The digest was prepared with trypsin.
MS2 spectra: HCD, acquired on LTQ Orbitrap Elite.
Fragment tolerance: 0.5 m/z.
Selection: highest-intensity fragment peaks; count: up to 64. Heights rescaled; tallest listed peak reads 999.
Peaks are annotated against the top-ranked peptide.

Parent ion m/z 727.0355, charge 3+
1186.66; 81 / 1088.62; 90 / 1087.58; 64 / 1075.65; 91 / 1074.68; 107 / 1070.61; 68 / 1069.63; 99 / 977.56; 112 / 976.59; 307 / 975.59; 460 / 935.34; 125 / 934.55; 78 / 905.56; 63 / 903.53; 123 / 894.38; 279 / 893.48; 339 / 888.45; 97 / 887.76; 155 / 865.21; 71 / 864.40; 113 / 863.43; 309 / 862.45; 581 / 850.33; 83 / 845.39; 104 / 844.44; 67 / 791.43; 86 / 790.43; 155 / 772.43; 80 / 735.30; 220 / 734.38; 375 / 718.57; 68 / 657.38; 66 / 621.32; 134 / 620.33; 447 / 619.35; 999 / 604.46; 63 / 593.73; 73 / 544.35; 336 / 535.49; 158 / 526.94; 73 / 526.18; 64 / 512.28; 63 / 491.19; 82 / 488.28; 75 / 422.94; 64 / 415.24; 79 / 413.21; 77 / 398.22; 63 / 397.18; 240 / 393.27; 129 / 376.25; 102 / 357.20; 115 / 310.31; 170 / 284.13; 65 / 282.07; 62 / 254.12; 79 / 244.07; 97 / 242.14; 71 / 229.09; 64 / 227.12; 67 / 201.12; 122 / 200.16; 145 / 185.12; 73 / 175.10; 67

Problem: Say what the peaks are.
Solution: y1+ (175.10) | y3+ (393.27) | y5+ (619.35) | y5++ (310.31) | y6+ (734.38) | y7+ (862.45) | y8+ (975.59) | y8++ (488.28) | y9+ (1074.68) | b4+ (415.24) | b7+ (790.43) | b8+ (903.53) | y3-NH3+ (376.25) | y7-H2O+ (844.44) | y7-NH3+ (845.39) | b4-H2O+ (397.18) | b6-H2O+ (657.38) | b10-H2O+ (1087.58) | b11-H2O+ (1186.66) | b10-H2O++ or b5-H2O+ (544.35) | b4-H2O+ isotope (398.22) | y5+ isotope (620.33) | y6+ isotope (735.30) | b7+ isotope (791.43) | y7+ isotope (863.43) | y8+ isotope (976.59) | y9+ isotope (1075.65)

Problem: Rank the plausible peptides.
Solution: EGIDFIDITTVLQDPEAFR, confident

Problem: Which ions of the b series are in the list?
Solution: b4, b7 and b8.

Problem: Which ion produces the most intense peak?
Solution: The annotation at m/z 619.35 is y5+, which stands for the last 5 residues (PEAFR), charge 1+.